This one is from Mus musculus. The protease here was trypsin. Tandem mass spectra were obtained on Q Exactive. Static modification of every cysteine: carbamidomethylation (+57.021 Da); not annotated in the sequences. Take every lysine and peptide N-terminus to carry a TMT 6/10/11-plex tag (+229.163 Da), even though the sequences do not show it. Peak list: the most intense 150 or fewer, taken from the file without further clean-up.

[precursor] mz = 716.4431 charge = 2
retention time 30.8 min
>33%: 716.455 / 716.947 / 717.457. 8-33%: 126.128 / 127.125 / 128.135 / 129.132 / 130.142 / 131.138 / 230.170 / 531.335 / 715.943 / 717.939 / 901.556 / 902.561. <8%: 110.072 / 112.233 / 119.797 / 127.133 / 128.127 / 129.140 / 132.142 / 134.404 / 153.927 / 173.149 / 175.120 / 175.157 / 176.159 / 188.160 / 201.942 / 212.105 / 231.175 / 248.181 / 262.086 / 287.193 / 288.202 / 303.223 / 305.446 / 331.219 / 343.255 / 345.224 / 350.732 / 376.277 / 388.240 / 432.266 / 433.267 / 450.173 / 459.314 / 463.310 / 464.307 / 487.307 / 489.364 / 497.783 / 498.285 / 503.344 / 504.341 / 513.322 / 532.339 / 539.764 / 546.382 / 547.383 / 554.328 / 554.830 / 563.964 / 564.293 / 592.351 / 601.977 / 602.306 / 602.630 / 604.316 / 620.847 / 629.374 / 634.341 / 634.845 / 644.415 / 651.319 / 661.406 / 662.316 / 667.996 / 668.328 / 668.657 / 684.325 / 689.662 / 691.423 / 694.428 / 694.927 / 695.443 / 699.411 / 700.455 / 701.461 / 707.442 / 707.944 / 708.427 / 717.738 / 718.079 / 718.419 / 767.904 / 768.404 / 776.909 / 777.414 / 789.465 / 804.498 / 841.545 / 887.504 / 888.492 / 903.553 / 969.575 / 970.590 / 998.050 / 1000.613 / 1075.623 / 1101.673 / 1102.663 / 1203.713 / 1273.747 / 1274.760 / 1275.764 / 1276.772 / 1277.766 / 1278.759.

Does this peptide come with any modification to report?
No.

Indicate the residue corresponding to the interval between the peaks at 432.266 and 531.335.
Here the gap is 99.069, a match for valine (V) with its residue mass of 99.068.

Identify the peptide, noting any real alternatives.
TTVPIVESK [secure]

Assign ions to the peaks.
129.132 → reporter
531.335 → b3
230.170 → whole tag
901.556 → y6
127.125 → reporter
130.142 → reporter
131.138 → reporter
128.135 → reporter
126.128 → reporter
902.561 → y6 13C
376.277 → y1
432.266 → b2
463.310 → y2
532.339 → b3 13C
331.219 → b1
503.344 → a3
707.442 → prec-H2O++
707.944 → prec-H2O++ 13C
592.351 → y3
513.322 → b3-H2O
433.267 → b2 13C
691.423 → y4
303.223 → a1
1101.673 → y8
129.140 → reporter
969.575 → b7
128.127 → reporter
231.175 → whole tag 13C
804.498 → y5
127.133 → reporter
132.142 → reporter 13C

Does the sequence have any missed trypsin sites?
It has none.

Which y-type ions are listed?
y1, y2, y3, y4, y5, y6 and y8.

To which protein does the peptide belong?
THO complex subunit 2 (Thoc2, B1AZI6), residues 1344 to 1352.